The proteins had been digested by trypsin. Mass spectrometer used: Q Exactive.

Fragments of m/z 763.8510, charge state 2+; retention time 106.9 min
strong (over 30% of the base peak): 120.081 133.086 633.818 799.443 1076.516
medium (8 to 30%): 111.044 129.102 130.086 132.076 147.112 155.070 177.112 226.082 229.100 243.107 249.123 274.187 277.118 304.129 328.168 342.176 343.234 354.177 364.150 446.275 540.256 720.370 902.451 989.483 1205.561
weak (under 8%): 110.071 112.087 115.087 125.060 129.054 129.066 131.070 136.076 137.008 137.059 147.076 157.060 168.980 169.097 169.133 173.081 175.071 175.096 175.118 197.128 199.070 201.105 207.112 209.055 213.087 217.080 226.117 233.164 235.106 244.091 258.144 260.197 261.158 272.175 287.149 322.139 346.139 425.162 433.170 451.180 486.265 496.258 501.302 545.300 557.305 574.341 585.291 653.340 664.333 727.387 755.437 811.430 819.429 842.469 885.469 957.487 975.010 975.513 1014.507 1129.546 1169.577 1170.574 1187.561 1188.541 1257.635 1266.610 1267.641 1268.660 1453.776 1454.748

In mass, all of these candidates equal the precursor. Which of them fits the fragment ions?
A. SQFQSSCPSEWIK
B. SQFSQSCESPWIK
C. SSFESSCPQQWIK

Answer: C
How many b and y ions does each candidate match? 3 for A, 3 for B and 11 for C.

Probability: 0.99
Fragment assignments: 147.11 is y1; 260.20 is y2; 446.28 is y3; 799.44 is y6; 902.45 is y7; 989.48 is y8; 1076.52 is y9; 1205.56 is y10; 175.07 is b2; 322.14 is b3; 451.18 is b4; 129.10 is y1-H2O; 130.09 is y1-NH3; 557.31 is y4-NH3; 1188.54 is y10-NH3; 157.06 is b2-H2O; 304.13 is b3-H2O; 433.17 is b4-H2O; 147.08 is a2; 346.14 is int SFE-H2O; 354.18 is int PQQ; 364.15 is int SFE; 540.26 is int PQQW; 653.34 is int PQQWI; 120.08 is Imm-F